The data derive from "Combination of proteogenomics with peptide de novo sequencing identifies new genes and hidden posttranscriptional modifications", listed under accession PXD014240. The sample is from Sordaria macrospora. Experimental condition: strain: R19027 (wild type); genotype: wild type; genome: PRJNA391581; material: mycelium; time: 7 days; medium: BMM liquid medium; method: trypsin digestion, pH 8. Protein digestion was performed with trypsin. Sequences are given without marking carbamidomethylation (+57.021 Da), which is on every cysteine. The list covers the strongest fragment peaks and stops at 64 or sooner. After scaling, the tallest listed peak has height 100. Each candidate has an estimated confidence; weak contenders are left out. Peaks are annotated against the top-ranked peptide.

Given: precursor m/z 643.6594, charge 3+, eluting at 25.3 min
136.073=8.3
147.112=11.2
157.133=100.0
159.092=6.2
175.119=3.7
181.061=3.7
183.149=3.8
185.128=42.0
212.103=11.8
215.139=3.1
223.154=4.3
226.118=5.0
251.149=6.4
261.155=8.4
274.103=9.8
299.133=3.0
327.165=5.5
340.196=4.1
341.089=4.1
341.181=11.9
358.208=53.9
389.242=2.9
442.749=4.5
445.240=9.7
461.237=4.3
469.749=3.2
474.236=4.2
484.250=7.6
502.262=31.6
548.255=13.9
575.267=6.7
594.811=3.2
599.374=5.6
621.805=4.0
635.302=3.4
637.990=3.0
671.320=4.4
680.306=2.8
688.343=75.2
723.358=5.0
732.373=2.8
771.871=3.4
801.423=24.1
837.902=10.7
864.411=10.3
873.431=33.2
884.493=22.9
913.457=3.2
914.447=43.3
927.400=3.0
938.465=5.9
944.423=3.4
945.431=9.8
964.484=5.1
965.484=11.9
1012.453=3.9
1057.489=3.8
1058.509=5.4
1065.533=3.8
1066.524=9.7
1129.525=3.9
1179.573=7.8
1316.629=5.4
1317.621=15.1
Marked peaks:
- 147.11: y1
- 261.16: y2
- 358.21: y3
- 445.24: y4
- 502.26: y5
- 688.34: y6
- 801.42: y7
- 964.48: y8
- 1065.53: y9
- 1179.57: y10
- 1316.63: y11
- 185.13: b2
- 965.48: b9
- 340.20: y3-H2O
- 341.18: y3-NH3
- 484.25: y5-H2O
- 671.32: y6-NH3
- 864.41: y15-NH3++
- 732.37: b7-H2O
- 474.24: b9-H2O++
- 157.13: a2
- 212.10: int PN
- 299.13: int SPN
- 136.07: immonium Y
- 159.09: immonium W
Top candidate: ALADNKHNTYIWGSPNK 0.99
Modifications: none; Monoisotopic mass: 1927.9541 Da; Mass error: +1.2 ppm; Intensity explained: 61%; Backbone bonds with an ion: 12 of 16; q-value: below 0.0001; Protein's organism: Sordaria macrospora; Precursor neutral mass: 1927.956 Da; Order not fixed by the main ion series: A1-L2, A3-K6